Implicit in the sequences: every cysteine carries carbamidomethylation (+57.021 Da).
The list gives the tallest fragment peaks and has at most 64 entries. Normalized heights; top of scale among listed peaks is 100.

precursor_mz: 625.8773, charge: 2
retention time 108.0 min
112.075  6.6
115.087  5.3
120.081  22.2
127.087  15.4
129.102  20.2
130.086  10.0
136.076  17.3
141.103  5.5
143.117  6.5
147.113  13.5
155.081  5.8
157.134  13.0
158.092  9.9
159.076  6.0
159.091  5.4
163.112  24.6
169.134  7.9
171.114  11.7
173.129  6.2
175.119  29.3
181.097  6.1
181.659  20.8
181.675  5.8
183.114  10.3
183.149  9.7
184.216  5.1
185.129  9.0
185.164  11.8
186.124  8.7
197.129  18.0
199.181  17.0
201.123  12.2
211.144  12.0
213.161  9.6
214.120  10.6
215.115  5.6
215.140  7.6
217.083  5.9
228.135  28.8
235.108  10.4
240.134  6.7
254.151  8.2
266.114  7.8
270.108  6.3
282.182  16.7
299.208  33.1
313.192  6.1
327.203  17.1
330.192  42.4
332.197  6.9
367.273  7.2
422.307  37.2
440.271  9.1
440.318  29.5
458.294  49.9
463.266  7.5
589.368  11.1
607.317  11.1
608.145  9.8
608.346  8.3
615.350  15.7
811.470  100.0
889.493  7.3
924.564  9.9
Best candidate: IGGVIPVPLTER (near certain, 99%)
Mods: none
Chemical formula: C57H99N15O16
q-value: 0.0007
Protein: L-serine dehydratase (sdaA, P9WGT5)
Organism: Mycobacterium tuberculosis
Interpreted peaks: 175.119 y1, 615.350 y5, 811.470 y7, 924.564 y8, 171.114 b2, 228.135 b3, 327.203 b4, 158.092 y1-NH3, 143.117 a2, 299.208 a4, 214.120 internal GGV

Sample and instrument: Sample source (organism): Mycobacterium tuberculosis H37Rv. Proteolysis was carried out with trypsin. What were the spectra measured on? Orbitrap Eclipse.